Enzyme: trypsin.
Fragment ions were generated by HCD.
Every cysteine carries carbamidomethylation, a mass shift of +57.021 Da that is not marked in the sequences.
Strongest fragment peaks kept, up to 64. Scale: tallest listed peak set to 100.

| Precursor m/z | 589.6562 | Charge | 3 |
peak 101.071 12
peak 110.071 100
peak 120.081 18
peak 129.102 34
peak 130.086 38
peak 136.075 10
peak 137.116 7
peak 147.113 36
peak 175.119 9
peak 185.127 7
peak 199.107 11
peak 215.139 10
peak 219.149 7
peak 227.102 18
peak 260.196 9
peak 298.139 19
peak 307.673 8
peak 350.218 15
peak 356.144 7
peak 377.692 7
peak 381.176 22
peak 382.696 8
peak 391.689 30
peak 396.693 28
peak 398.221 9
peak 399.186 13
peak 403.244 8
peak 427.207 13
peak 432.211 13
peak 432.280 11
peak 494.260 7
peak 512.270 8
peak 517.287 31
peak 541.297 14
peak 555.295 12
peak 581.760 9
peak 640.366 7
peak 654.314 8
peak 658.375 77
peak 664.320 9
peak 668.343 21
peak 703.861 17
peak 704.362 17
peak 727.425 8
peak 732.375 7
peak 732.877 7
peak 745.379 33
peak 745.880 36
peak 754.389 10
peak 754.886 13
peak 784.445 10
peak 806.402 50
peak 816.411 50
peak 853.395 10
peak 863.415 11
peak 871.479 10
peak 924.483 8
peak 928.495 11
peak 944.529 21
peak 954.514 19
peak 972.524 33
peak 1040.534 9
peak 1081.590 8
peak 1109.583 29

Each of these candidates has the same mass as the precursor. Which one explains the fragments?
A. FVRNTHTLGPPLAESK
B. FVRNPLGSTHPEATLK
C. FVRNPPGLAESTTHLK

Chosen: B (FVRNPLGSTHPEATLK).

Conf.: high
Fragment assignments:
  147.113 y1
  260.196 y2
  432.280 y4
  658.375 y6
  398.221 y7++
  1040.534 y10
  403.244 b3
  517.287 b4
  307.673 b5++
  727.425 b6
  784.445 b7
  871.479 b8
  972.524 b9
  1109.583 b10
  555.295 b10++
  668.343 b12++
  703.861 b13++
  754.389 b14++
  129.102 y1-H2O
  130.086 y1-NH3
  640.366 y6-H2O
  954.514 b9-H2O
  745.379 b14-H2O++
  219.149 a2
  944.529 a9
  1081.590 a10
  199.107 internal PE-CO
  215.139 internal TL
  227.102 internal PE
  298.139 internal PEA
  399.186 internal PEAT
  512.270 internal PEATL
  110.071 imm. H
  120.081 imm. F
  704.362 b13++ 13C
  745.880 b14-H2O++ 13C
  754.886 b14++ 13C